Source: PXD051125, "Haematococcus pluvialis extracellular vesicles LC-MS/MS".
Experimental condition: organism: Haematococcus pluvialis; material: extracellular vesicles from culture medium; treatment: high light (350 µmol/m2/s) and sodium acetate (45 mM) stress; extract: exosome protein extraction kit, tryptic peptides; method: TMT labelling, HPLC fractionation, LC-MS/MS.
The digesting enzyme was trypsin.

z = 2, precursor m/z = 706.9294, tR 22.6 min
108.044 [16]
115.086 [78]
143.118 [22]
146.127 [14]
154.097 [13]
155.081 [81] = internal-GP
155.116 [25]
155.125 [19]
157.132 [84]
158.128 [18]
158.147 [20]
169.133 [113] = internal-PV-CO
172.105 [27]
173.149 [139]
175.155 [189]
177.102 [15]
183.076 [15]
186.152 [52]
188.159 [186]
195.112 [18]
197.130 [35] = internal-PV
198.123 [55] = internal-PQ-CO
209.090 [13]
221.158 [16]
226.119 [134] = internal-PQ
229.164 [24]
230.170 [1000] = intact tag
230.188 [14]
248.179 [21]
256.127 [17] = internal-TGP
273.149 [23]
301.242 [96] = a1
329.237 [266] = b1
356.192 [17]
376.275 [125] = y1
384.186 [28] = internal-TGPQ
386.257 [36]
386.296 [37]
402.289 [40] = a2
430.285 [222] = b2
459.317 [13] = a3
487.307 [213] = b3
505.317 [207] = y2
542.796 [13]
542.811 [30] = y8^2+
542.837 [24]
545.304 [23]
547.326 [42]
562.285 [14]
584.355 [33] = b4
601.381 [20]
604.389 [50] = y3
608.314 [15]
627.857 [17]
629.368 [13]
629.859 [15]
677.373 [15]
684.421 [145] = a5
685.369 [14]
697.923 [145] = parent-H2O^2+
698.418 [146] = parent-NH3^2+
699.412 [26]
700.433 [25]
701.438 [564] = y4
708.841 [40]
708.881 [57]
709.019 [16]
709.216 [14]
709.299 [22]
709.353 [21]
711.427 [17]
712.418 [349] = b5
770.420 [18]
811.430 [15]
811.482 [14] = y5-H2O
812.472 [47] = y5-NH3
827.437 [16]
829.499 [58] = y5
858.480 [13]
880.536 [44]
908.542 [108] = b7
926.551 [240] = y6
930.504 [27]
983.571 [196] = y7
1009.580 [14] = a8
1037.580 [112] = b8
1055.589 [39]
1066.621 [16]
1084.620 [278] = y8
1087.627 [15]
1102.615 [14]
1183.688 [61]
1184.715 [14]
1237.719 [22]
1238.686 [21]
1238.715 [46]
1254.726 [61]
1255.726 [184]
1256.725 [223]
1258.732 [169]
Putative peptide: [TMT6plex]-VTGPQPVEK[TMT6plex]
Posterior probability: 99%
Mods: a TMT 6/10/11-plex tag on the N-terminus and a TMT 6/10/11-plex tag on K9
Molecular formula: C58[13C]8H111N13[15N]2O18
Share of listed intensity explained: 66%
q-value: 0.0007
Order not fixed by the main ion series: none